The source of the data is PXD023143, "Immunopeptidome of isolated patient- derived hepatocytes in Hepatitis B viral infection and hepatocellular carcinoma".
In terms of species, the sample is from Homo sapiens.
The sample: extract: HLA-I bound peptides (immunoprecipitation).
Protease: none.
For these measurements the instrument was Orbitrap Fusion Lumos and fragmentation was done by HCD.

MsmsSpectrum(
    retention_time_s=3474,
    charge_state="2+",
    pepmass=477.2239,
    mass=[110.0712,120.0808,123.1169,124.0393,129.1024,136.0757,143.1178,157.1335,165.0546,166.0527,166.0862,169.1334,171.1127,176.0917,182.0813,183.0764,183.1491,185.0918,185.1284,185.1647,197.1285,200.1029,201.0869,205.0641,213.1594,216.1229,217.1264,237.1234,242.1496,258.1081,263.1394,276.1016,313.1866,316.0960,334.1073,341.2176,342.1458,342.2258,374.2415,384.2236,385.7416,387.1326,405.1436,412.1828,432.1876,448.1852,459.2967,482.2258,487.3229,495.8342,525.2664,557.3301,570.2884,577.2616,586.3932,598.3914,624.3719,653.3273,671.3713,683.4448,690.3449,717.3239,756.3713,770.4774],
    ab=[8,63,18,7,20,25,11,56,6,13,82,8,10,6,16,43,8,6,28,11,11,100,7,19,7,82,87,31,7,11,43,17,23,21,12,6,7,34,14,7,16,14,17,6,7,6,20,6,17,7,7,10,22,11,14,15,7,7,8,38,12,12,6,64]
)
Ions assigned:
200.1029,b2
166.0862,y1
120.0808,Imm-F
183.0764,b2-NH3
237.1234,y2
313.1866,b3
570.2884,b6
316.0960,int. EGM(+15.99)-H2O
276.1016,int. GM(+15.99)A
405.1436,int. AEGM(+15.99)
690.3449,y7-CH4SO
334.1073,int. EGM(+15.99)
717.3239,b7
577.2616,y6-CH4SO
258.1081,int. AEG
384.2236,b4
653.3273,b7-CH4SO
Proposed sequence: AQIAEGM(+15.99)AF
Reliability: 95%
Could also be: AQIAEGMAY (5%)
More than one peptide fits the precursor and some of the fragments.
Formula: C41H64N10O14S
Calculated mass: 952.4324 Da
Precursor mass error: +0.9 ppm
Share of listed intensity explained: 37%
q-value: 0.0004
Observed mass: 952.433 Da
Stretches of unproven order: A1-Q2, E5-G6